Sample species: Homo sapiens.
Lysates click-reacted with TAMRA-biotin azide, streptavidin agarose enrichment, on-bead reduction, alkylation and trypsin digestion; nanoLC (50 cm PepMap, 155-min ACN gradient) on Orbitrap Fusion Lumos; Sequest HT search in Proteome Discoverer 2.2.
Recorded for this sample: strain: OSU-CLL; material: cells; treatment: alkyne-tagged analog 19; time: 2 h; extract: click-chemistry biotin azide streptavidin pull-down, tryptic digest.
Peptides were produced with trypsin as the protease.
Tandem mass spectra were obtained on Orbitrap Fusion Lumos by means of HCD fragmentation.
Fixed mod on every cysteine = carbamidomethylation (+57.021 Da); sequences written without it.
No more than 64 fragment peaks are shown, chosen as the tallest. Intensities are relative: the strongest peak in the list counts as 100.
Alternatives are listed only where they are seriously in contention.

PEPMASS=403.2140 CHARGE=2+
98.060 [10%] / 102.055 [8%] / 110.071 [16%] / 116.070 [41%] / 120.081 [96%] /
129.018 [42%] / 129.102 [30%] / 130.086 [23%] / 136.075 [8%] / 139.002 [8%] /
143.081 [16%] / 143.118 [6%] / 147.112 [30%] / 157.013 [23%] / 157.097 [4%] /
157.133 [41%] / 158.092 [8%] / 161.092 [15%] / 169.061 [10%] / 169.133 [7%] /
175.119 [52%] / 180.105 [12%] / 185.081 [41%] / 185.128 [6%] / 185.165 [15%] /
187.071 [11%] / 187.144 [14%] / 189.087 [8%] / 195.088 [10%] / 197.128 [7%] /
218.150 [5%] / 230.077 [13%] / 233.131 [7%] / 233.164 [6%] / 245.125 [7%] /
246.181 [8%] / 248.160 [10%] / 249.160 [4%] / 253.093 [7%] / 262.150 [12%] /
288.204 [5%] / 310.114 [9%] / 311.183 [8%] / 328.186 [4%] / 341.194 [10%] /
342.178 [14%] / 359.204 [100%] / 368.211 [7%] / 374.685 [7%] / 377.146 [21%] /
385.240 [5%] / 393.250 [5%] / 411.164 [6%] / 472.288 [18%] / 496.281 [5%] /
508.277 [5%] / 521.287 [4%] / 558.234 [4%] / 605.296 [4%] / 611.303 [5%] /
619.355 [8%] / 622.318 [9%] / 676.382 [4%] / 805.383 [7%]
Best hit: EGFLPSR 0.55; else ADFLPSR 0.45
More than one peptide fits the precursor and some of the fragments.
Explained peaks (top candidate): 102.055 [a1], 120.081 [imm F], 158.092 [y1-17], 169.061 [b2-18], 175.119 [y1], 187.071 [b2], 245.125 [y2-17], 262.150 [y2], 341.194 [y3-18], 342.178 [y3-17], 359.204 [y3], 472.288 [y4], 619.355 [y5], 676.382 [y6]